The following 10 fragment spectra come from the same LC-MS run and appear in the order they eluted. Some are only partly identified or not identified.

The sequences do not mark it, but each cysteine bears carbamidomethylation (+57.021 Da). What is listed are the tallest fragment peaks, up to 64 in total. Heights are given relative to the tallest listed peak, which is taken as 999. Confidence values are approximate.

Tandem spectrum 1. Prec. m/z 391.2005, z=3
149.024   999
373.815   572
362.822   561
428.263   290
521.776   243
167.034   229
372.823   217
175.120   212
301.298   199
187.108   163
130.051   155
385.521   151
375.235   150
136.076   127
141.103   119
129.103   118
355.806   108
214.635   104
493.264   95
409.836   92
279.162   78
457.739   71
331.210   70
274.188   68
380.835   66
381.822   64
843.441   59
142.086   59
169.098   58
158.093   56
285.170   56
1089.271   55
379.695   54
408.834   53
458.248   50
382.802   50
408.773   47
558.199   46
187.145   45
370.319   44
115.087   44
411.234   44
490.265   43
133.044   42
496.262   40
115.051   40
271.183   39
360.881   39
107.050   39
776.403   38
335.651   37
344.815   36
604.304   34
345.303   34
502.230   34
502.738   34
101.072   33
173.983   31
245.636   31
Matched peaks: 158.093 = y1-NH3, 175.120 = y1, 245.636 = y4(2+), 274.188 = y2, 375.235 = y3, 379.695 = y8(2+), 385.521 = prec-NH3(3+), 490.265 = y4, 493.264 = y10(2+), 521.776 = y11(2+), 604.304 = y6
Candidate peptides: {"Q(+0.98)GARPGGGN(+0.98)TVR": "98%"}

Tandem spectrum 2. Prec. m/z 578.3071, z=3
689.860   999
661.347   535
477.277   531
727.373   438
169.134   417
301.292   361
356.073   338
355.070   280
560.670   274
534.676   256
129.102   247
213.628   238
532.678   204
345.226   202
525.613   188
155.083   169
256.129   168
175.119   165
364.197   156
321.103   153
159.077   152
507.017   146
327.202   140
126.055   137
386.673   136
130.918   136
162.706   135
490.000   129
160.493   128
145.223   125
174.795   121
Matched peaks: 159.077 = b2, 175.119 = y1, 256.129 = b3, 345.226 = y3, 525.613 = y17(3+), 661.347 = y14(2+), 689.860 = y15(2+), 727.373 = y7
Candidate peptides: {"TGPVGP(+15.99)AGPAGKP(+15.99)GPDGLR": "20%", "TGPVGPAGP(+15.99)AGKP(+15.99)GPDGLR": "15%"}
Localization is not certain.

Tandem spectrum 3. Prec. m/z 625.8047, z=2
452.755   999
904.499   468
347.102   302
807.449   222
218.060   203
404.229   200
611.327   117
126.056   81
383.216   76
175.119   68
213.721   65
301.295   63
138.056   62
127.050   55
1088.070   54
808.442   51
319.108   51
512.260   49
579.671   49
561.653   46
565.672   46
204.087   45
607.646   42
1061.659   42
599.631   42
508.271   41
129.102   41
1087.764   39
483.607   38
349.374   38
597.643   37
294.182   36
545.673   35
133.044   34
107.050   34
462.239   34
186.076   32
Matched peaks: 133.044 = a1, 175.119 = y1, 218.060 = b2, 294.182 = internal PPV, 319.108 = a3, 347.102 = b3, 383.216 = y3, 404.229 = y7(2+), 452.755 = y8(2+), 508.271 = y9-H2O(2+), 512.260 = y4, 611.327 = y5, 807.449 = y7, 904.499 = y8
Candidate peptides: {"CGEPPVVEHAR": "99%"}

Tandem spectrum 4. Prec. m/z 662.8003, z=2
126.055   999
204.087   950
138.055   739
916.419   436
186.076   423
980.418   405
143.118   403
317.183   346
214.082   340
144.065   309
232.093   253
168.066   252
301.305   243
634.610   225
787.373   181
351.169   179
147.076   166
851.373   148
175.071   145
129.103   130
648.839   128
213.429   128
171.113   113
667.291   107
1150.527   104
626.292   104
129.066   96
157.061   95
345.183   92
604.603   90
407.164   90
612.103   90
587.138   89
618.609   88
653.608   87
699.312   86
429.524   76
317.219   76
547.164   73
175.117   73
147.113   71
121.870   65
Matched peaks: 129.103 = y1-H2O, 147.076 = a2, 147.113 = y1, 157.061 = b2-H2O, 175.071 = b2, 214.082 = b3-H2O, 232.093 = b3, 317.183 = a4, 345.183 = b4, 351.169 = y3, 626.292 = y5, 787.373 = y8-CH4SO, 851.373 = y8, 916.419 = y9-CH4SO, 980.418 = y9, 1150.527 = y11
Candidate peptides: {"SSGIEN(-17.03)GAFQGM(+15.99)K": "70%"}

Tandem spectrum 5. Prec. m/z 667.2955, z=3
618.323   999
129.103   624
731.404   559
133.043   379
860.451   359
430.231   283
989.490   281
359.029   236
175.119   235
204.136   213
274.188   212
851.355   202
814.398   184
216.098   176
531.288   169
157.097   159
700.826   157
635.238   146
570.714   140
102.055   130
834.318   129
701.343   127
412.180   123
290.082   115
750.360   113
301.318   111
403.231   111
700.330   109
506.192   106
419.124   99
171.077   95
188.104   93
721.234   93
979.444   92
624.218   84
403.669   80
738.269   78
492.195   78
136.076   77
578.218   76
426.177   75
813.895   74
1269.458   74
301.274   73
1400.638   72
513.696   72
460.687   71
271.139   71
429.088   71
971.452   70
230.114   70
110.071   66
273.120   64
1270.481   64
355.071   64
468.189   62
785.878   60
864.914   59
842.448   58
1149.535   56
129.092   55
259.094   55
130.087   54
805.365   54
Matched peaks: 102.055 = immonium E, 110.071 = immonium H, 133.043 = immonium C(cam), 175.119 = y1, 188.104 = internal SQ-CO, 216.098 = internal SQ, 259.094 = internal EE, 274.188 = y2, 290.082 = internal CE, 403.231 = y3, 419.124 = internal CEE, 426.177 = b8(2+), 506.192 = b9(2+), 531.288 = y4, 570.714 = b10(2+), 618.323 = y5, 624.218 = b5, 635.238 = b11(2+), 721.234 = b7-NH3, 731.404 = y6, 738.269 = b7, 834.318 = b8-NH3, 842.448 = y7-H2O, 851.355 = b8, 860.451 = y7, 989.490 = y8, 1149.535 = y9, 1269.458 = b11
Candidate peptides: {"NPCHN(+0.98)GGLCEEISQEVR": "95%", "N(+0.98)PCHNGGLCEEISQEVR": "5%"}
Localization is not certain.

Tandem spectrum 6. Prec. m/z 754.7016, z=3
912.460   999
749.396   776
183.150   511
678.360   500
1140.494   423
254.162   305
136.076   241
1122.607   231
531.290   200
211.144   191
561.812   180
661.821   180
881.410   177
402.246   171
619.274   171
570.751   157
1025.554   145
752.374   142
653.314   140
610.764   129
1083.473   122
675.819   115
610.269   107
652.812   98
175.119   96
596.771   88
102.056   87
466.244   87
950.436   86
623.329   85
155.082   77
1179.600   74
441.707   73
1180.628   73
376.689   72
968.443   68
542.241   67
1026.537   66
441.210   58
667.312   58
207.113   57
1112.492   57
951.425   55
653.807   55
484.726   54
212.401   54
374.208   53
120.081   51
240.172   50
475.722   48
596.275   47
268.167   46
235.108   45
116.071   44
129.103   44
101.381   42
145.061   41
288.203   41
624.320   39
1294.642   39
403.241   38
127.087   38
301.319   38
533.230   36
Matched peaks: 102.056 = immonium E, 120.081 = immonium F, 127.087 = internal GP-CO, 136.076 = immonium Y, 155.082 = internal GP, 175.119 = y1, 183.150 = internal PI-CO, 207.113 = internal YA-CO, 211.144 = internal PI, 235.108 = internal YA, 254.162 = b2, 268.167 = internal GPI, 288.203 = y2, 374.208 = internal PIY, 376.689 = b7(2+), 402.246 = y3, 441.210 = b8(2+), 441.707 = b8(2+) M+1, 475.722 = b9-H2O(2+), 484.726 = b9(2+), 531.290 = y4, 533.230 = b10-NH3(2+), 610.269 = b12-NH3(2+), 623.329 = b6, 678.360 = y5, 749.396 = y6, 752.374 = b7, 881.410 = b8, 912.460 = y7, 950.436 = b9-H2O, 951.425 = b9-NH3, 968.443 = b9, 1025.554 = y8, 1122.607 = y9
Candidate peptides: {"PRPNSAEESNGPIYAFENLR picked at isotope +1": "90%"}

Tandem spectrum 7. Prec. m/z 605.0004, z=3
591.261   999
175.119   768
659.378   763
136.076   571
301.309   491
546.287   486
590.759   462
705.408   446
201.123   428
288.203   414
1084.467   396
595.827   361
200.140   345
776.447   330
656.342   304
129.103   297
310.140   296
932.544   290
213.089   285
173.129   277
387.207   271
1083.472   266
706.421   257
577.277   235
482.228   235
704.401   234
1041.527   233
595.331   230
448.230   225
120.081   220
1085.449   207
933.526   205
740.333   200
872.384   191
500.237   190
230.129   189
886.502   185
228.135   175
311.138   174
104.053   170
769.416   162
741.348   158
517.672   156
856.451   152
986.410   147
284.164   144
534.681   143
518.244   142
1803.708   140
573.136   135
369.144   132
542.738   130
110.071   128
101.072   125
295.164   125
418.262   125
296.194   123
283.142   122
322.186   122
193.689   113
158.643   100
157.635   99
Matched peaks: 101.072 = immonium Q, 175.119 = y1, 288.203 = y2, 500.237 = internal EQQ(+0.98)L, 546.287 = y4, 656.342 = b5, 659.378 = y5, 769.416 = b6, 856.451 = b7, 886.502 = y7, 1041.527 = b9
Candidate peptides: {"IREQQ(+0.98)LSANIIEELR": "55%", "IREQ(+0.98)QLSANIIEELR": "45%"}
Localization is not certain.

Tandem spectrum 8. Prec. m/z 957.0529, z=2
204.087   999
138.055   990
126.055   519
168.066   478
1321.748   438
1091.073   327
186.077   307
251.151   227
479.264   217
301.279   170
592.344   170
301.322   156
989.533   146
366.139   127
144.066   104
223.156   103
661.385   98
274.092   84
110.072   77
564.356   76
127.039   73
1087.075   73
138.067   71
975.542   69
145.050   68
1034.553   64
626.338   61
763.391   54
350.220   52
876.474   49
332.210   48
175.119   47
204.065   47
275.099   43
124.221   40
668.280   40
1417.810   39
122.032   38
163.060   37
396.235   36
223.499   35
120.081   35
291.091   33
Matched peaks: 110.072 = immonium H, 175.119 = y1, 223.156 = a2, 251.151 = b2, 332.210 = b3-H2O, 350.220 = b3, 479.264 = b4, 564.356 = a5, 592.344 = b5, 661.385 = y12(2+), 1321.748 = y12, 1417.810 = y13-NH3
Candidate peptides: {"HLVEIPPNLPSSLVELR": "80%"}

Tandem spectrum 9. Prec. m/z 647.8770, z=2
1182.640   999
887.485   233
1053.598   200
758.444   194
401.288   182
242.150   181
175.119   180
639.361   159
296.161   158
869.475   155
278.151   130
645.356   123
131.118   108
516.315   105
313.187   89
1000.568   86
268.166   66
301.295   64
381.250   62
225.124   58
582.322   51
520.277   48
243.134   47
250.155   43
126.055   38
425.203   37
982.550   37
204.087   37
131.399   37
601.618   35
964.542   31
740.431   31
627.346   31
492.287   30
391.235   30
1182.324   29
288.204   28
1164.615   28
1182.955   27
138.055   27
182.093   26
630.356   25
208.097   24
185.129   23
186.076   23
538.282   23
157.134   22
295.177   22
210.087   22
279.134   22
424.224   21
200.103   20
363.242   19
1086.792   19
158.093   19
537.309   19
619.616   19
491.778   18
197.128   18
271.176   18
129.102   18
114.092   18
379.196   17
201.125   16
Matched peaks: 157.134 = internal AI-CO, 158.093 = y1-NH3, 175.119 = y1, 185.129 = internal AI, 200.103 = internal QA, 225.124 = b2-NH3, 242.150 = b2, 243.134 = internal LE, 271.176 = y2-NH3, 288.204 = y2, 295.177 = b3-H2O, 296.161 = b3-NH3, 313.187 = b3, 401.288 = y3, 516.315 = y4, 520.277 = b5-NH3, 537.309 = b5, 582.322 = y10-H2O(2+), 627.346 = y5-H2O, 639.361 = prec-NH3(2+), 645.356 = y5, 740.431 = y6-H2O, 758.444 = y6, 869.475 = y7, 964.542 = y8-H2O, 982.550 = y8, 1053.598 = y9
Candidate peptides: {"IQAIE(-18.01)LEDLLR": "60%"}

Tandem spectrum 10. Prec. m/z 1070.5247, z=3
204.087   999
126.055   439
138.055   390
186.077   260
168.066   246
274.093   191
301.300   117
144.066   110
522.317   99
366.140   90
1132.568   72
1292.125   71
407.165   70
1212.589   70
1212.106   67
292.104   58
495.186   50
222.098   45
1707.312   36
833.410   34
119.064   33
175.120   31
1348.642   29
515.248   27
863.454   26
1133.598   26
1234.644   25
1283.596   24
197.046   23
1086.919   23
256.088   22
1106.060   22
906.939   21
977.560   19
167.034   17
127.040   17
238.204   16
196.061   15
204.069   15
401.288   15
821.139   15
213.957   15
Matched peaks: 175.120 = y1, 522.317 = y4, 833.410 = y14(2+), 906.939 = y15(2+), 977.560 = y8, 1106.060 = y19(2+), 1212.106 = y21(2+), 1283.596 = y22-NH3(2+), 1292.125 = y22(2+), 1348.642 = y23(2+)
Candidate peptides: {"INGTQICPN(+0.98)DLVAFHDFSSDLENVPHLR": "75%", "IN(+0.98)GTQICPNDLVAFHDFSSDLENVPHLR": "10%"}
Localization is not certain.

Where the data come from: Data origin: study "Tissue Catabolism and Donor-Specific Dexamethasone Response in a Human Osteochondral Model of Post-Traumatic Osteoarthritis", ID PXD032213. Sample origin: Homo sapiens. Experimental condition: material: articular cartilage; clinical group: normal (Collins grade 0-1); treatment: no treatment; time: 21 days culture; medium: low-glucose phenol red-free DMEM. For digestion, trypsin was used. Mass spectrometer Q Exactive HF-X, fragmentation HCD.